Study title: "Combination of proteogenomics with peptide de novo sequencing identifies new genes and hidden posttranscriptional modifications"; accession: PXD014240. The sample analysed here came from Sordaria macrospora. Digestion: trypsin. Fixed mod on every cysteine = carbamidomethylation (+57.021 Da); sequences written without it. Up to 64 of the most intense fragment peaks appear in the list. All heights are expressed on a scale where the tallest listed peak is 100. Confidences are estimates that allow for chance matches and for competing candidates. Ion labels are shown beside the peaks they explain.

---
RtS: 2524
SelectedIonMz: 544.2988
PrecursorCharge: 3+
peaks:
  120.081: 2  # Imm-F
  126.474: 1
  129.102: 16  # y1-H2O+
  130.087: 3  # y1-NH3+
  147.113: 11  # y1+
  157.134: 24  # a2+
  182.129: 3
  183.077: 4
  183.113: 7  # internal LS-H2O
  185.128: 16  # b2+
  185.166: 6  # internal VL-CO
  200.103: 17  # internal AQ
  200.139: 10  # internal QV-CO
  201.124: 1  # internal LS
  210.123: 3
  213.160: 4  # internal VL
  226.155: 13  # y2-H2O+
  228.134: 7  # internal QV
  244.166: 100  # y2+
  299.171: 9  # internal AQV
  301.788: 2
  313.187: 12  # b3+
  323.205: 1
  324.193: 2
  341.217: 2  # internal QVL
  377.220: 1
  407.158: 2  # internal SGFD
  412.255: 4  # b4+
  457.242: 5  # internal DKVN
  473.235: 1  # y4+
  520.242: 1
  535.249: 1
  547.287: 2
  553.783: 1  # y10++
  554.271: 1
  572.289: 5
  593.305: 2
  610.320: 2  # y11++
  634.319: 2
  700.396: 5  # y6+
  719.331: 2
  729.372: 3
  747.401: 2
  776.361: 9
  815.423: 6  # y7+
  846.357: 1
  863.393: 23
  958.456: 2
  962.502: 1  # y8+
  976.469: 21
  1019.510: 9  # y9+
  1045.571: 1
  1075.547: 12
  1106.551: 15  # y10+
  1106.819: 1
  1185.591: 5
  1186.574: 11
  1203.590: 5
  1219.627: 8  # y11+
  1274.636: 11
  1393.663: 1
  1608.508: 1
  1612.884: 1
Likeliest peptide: IAQVLSGFDKVNDPK
Estimated probability: 0.99
Mods: none | Matched intensity: 69% | Bonds covered: 11 of 14 | Protein match: Acyl carrier protein (SMACR_07682, A0A8S9A149) | Residues: 62-76 | Precursor neutral mass: 1629.875 Da | Order taken from the database: I1-A2, K10-V11, N12-D13